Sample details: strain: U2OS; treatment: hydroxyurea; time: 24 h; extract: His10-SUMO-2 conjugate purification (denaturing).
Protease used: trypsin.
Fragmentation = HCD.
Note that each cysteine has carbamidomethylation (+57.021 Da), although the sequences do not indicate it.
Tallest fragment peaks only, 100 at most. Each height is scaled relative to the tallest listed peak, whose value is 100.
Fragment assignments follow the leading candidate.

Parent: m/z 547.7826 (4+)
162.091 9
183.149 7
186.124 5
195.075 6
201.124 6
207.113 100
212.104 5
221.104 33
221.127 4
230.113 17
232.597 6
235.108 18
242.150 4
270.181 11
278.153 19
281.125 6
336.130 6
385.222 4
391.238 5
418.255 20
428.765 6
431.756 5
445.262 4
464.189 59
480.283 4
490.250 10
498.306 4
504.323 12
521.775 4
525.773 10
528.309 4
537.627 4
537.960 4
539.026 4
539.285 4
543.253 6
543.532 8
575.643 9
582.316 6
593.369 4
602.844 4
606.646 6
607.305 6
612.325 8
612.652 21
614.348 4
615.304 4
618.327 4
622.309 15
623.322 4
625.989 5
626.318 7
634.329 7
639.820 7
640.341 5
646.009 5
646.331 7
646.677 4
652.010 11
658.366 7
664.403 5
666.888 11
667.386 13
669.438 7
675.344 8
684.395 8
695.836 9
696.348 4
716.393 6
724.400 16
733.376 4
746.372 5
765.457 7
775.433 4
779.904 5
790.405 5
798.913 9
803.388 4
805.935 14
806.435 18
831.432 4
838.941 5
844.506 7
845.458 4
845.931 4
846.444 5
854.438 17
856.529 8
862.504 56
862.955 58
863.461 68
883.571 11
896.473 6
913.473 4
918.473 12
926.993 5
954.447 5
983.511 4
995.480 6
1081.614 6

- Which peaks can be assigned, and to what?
  207.113: a2 | 863.461: y13(2+) 13C | 862.955: y13(2+) | 278.153: y2 | 235.108: b2 | 806.435: y12(2+) 13C | 854.438: y13-NH3(2+) | 724.400: y11(2+) | 805.935: y12(2+) | 667.386: y10(2+) 13C | 918.473: y14-NH3(2+) | 666.888: y10(2+) | 652.010: y15(3+) | 575.643: y13(3+) | 684.395: y5 | 543.532: prec-NH3(4+) | 658.366: y10-NH3(2+) | 926.993: y14(2+) | 498.306: int DLLR | 537.960: y12(3+) 13C | 618.327: y14(3+) | 537.627: y12(3+)

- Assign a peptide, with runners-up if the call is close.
  1. SFTQNYDLLRHERLHMK (prob. 0.99)

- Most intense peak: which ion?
  The ion a2 gives the peak at m/z 207.113; it corresponds to the first 2 residues (SF), charge 1+, minus CO.